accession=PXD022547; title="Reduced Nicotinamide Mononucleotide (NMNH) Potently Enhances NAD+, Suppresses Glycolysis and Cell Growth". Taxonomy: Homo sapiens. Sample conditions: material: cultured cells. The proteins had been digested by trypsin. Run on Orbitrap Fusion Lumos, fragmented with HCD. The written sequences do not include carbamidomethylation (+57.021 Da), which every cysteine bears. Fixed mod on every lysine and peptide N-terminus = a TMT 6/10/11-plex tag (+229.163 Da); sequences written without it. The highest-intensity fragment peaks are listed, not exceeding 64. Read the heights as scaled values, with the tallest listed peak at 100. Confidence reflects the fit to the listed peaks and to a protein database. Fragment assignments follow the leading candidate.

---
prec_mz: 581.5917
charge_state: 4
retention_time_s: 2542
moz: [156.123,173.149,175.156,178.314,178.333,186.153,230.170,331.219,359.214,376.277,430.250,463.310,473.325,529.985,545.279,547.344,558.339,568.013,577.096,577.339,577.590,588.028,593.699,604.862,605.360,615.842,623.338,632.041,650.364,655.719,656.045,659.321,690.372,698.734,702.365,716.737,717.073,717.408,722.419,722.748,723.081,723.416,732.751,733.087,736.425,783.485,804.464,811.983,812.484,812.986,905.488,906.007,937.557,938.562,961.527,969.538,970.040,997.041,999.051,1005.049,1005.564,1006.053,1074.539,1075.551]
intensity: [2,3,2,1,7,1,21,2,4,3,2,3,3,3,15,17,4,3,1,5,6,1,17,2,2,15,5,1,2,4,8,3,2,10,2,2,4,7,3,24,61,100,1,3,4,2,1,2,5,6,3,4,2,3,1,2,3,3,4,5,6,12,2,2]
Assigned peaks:
tag ion: 230.170
y5^2: 547.344
y9^3: 593.699
b3: 545.279
b7^2: 615.842
prec-17^4 iso1: 577.590
y3: 623.338
prec-17^4: 577.339
y11^3: 655.719
b1: 359.214
y4: 736.425
b8^3: 529.985
y1: 376.277
y2: 463.310
b4: 659.321
y6^2 iso1: 605.360
a1: 331.219
b2: 430.250
y7^2: 783.485
y6^2: 604.862
y10^3: 632.041
prec-18^4: 577.096
Possible identities:
* EADNVKDKLCSK, near certain
Error: -0.5 ppm
Cleavages seen: 11 of 11
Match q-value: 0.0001
Organism: Homo sapiens
Measured neutral mass: 2322.338 Da
Order taken from the database: none